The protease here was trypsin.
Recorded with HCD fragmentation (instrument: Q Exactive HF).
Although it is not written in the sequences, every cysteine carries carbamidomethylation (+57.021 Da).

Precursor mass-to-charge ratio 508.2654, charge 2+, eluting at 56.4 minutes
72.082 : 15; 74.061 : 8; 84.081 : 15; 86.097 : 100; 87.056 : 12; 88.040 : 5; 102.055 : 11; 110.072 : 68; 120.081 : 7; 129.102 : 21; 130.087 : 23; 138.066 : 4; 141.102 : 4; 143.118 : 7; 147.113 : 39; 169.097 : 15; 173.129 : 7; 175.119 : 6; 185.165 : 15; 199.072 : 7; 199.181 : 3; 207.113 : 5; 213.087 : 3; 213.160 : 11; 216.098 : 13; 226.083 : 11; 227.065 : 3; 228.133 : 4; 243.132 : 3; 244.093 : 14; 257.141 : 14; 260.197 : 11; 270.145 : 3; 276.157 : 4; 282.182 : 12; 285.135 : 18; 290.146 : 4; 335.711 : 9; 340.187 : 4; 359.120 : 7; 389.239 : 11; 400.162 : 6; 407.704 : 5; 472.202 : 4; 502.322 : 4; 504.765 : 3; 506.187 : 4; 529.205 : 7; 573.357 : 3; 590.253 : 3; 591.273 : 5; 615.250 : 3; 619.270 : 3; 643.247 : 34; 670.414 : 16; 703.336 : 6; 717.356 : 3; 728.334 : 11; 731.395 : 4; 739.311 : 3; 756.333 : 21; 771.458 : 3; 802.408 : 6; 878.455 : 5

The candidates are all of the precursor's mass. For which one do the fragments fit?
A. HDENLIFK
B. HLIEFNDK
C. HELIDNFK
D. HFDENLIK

Answer: D
How many b and y ions does each candidate match? 2 for A, 2 for B, 2 for C and 9 for D.

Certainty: 99%
Fragment matches: [(147.113, "y1"), (260.197, "y2"), (731.395, "y6"), (878.455, "y7"), (285.135, "b2"), (400.162, "b3"), (529.205, "b4"), (643.247, "b5"), (756.333, "b6"), (129.102, "y1-H2O"), (130.087, "y1-NH3"), (739.311, "b6-NH3"), (257.141, "a2"), (615.250, "a5"), (728.334, "a6"), (228.133, "internal NL"), (359.120, "internal DEN"), (472.202, "internal DENL"), (506.187, "internal FDEN"), (84.081, "Imm-K-NH3"), (86.097, "Imm-L/I"), (87.056, "Imm-N"), (88.040, "Imm-D"), (102.055, "Imm-E"), (110.072, "Imm-H"), (120.081, "Imm-F")]
Probably mixed in: NETPAILEK, 2+, precursor 507.78. Ions: b2 244.093, y2 276.157, y3 389.239, y4 502.322, y5 573.357, y6 670.414, y7 771.458